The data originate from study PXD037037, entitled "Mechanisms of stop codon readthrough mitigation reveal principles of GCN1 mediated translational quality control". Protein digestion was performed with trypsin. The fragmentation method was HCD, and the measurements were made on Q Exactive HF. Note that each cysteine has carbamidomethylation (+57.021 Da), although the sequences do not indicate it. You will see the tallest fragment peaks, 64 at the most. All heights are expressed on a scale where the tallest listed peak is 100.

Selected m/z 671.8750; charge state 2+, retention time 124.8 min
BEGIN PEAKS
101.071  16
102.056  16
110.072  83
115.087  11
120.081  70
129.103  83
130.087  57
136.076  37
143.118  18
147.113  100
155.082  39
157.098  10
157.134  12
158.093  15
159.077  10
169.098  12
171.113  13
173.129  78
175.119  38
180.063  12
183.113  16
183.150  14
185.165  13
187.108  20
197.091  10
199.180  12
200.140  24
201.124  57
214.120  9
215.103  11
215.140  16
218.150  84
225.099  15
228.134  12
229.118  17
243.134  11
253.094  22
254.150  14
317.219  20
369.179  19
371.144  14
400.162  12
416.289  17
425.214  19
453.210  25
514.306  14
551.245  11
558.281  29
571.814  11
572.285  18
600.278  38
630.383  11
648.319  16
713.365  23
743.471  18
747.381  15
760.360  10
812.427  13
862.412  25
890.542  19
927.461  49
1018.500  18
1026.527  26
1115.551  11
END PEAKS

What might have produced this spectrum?
SLDHFIVDVVAK 0.99

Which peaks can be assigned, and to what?
ion	m/z
immonium H	110.072
immonium F	120.081
y1-H2O	129.103
y1-NH3	130.087
int VA-CO	143.118
y1	147.113
int VA	171.113
a2	173.129
b2-H2O	183.113
int VD-CO	187.108
y2-H2O	200.140
b2	201.124
int VD	215.103
y2	218.150
int DH-CO	225.099
int LD	229.118
int DH	253.094
y3	317.219
int DHF	400.162
y4	416.289
a4	425.214
b4	453.210
y9++	514.306
y10++	571.814
a5	572.285
b5	600.278
y6	630.383
b6	713.365
y7	743.471
b7	812.427
y8	890.542
b8	927.461
b9	1026.527

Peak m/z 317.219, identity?
Peak m/z 317.219 -> y3: the last 3 residues (VAK), charge 1+.

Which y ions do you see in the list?
y1, y2, y3, y4, y6, y7, y8, y9 and y10.

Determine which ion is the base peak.
The signal at m/z 147.113 is annotated y1: the last residue (K), charge 1+.